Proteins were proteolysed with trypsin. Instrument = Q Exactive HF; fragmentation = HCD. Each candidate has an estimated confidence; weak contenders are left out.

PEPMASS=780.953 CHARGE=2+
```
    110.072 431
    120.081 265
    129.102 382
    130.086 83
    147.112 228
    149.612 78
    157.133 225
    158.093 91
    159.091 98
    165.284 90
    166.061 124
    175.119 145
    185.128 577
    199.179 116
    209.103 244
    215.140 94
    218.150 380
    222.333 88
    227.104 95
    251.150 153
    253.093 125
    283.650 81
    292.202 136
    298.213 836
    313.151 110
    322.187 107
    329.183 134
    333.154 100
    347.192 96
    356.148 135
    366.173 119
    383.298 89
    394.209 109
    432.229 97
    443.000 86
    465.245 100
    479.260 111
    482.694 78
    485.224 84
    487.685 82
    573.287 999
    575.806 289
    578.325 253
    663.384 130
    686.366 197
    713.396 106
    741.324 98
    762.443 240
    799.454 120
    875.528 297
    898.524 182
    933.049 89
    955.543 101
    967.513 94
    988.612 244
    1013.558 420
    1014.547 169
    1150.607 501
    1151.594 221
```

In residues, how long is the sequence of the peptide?
Its length is 14 residues.

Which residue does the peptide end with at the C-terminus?
Lysine, written K.

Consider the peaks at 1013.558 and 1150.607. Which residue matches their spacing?
Gap 137.049: histidine (H), residue mass 137.059.

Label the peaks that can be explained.
y1 +K at 147.112, y2 +A at 218.150, y3 +E at 347.192, y5 +PE at 573.287, y6 +L at 686.366, y7 +L at 799.454, y8 +V at 898.524, y9 +D at 1013.558, y10 +H at 1150.607, y10^2 at 575.806, b2 +AI at 185.128, b3 +L at 298.213, b6 +IHD at 663.384, b7 +V at 762.443, b8 +L at 875.528, b9 +L at 988.612, y1-H2O at 129.102, y1-NH3 at 130.086, y3-H2O at 329.183, a2 at 157.133, int(PE) at 227.104, int(IH) at 251.150, int(HD) at 253.093, int(IHDV) at 465.245, int(LIHD) at 479.260, immonium H at 110.072

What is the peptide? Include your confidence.
AILIHDVLLPEEAK (very strong)

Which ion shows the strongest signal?
m/z 573.287 corresponds to y5, i.e. the last 5 residues (PEEAK), charge 1+.

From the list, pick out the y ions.
y1, y2, y3, y5, y6, y7, y8, y9 and y10.

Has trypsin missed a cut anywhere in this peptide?
None were missed.

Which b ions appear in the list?
b2, b3, b6, b7, b8 and b9.